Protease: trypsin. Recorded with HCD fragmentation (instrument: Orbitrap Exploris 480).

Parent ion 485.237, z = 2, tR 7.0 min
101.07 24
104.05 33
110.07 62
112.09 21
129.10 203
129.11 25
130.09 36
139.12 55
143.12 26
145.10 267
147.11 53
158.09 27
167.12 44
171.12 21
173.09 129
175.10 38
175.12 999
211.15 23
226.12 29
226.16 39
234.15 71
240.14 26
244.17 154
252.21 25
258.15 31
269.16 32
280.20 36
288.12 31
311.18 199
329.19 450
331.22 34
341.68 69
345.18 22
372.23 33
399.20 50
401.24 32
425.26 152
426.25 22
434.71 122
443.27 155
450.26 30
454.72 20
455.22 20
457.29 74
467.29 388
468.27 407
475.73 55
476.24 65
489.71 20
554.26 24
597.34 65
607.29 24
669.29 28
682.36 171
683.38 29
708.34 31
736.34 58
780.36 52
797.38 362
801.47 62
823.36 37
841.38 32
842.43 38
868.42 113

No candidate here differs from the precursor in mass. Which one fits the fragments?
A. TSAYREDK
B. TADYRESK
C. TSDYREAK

Final answer: B, TADYRESK. Number of matched b and y ions: 5 for A, 12 for B and 4 for C.

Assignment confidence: 0.99
Fragment ions:
112.09 → immonium R-17
129.10 → y1-18
129.11 → immonium R
130.09 → y1-17
145.10 → a2
147.11 → y1
173.09 → b2
234.15 → y2
288.12 → b3
341.68 → y5^2+
345.18 → y3-18
399.20 → y6^2+
434.71 → y7^2+
476.24 → precursor-18^2+
607.29 → b5
682.36 → y5
780.36 → y6-17
797.38 → y6
823.36 → b7
868.42 → y7